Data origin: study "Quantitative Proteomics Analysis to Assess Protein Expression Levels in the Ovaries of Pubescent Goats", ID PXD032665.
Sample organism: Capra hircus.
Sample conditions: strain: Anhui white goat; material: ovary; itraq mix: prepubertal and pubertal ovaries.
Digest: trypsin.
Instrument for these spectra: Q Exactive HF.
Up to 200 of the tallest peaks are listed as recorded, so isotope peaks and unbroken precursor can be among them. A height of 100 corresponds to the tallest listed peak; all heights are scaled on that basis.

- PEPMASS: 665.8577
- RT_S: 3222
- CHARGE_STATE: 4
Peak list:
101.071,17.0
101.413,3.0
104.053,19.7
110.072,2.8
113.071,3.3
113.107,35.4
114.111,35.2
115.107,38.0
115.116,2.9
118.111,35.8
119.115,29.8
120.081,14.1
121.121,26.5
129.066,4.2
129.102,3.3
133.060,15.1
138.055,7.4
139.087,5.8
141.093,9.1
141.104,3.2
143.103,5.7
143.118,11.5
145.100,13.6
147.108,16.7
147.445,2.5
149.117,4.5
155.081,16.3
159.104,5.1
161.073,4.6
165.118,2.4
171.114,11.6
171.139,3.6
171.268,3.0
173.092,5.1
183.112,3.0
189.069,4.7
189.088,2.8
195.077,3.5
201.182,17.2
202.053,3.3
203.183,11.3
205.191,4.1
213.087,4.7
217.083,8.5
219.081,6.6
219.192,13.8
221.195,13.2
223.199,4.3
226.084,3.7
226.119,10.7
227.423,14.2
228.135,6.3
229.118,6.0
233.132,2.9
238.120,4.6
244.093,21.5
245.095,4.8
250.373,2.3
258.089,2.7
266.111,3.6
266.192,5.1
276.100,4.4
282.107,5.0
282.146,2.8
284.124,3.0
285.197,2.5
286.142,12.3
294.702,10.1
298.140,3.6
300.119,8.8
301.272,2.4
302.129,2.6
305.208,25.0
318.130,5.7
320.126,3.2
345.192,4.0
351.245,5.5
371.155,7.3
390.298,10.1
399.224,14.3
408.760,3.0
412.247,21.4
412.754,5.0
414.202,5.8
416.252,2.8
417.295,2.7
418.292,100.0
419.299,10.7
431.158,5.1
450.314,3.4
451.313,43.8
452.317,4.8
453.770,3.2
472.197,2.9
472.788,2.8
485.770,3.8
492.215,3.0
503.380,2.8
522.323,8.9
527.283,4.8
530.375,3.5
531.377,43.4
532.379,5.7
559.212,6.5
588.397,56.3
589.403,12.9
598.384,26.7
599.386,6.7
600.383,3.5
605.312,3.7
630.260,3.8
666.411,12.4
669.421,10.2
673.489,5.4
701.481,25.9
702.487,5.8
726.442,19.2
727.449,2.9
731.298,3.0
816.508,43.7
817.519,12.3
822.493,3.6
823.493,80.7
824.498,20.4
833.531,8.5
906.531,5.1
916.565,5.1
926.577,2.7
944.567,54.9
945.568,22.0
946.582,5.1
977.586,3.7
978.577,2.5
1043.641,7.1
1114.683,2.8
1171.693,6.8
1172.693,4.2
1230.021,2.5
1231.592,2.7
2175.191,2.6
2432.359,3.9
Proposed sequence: [iTRAQ8plex]-IIGLDQVAGMSETAM[Oxidation]PGAFK[iTRAQ8plex]
Est. probability: 85%
Close rivals: [iTRAQ8plex]-IIGLDQVAGM[Oxidation]SETAMPGAFK[iTRAQ8plex] [10%]
Precursor error: -5.9 ppm
Backbone bonds with an ion: 15 of 19
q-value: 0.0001
Observed mass: 2659.402 Da
Identified fragments, assuming the first: y1+ = 451.31, y2+ = 598.38, y3+ = 669.42, y4+ = 726.44, y5+ = 823.49, y5++ = 412.25, y6++ = 485.77, b1+ = 418.29, b2+ = 531.38, b3+ = 588.40, b4+ = 701.48, b5+ = 816.51, b6+ = 944.57, b7+ = 1043.64, b8+ = 1114.68, b9+ = 1171.69, y6-CH4SO+ = 906.53, y6-CH4SO++ = 453.77, a1+ = 390.30, a2+ = 503.38, a4+ = 673.49, a6+ = 916.57, internal-AG = 129.07, internal-IG-CO = 143.12, internal-PG = 155.08, internal-GM-CO = 161.07, internal-IG = 171.11, internal-TA = 173.09, internal-GM = 189.07, internal-PGA = 226.12, internal-QV = 228.14, internal-LD = 229.12, internal-DQ = 244.09, internal-M[Oxidation]P = 245.10, internal-GMS-H2O = 258.09, internal-GMS = 276.10, internal-SET-H2O = 300.12, internal-SET = 318.13, internal-TAM[Oxidation] = 320.13, internal-IGLD = 399.22, immonium Q = 101.07, immonium M = 104.05, tag ion = 305.21, reporter ion = 113.11, reporter ion = 114.11, reporter ion = 115.11, reporter ion = 115.12, reporter ion = 118.11, reporter ion = 119.12, reporter ion = 121.12, b1+ 13C = 419.30, y1+ 13C = 452.32, b2+ 13C = 532.38, b3+ 13C = 589.40, y2+ 13C = 599.39, b4+ 13C = 702.49, y4+ 13C = 727.45, y5+ 13C = 824.50, b6+ 13C = 945.57, b9+ 13C = 1172.69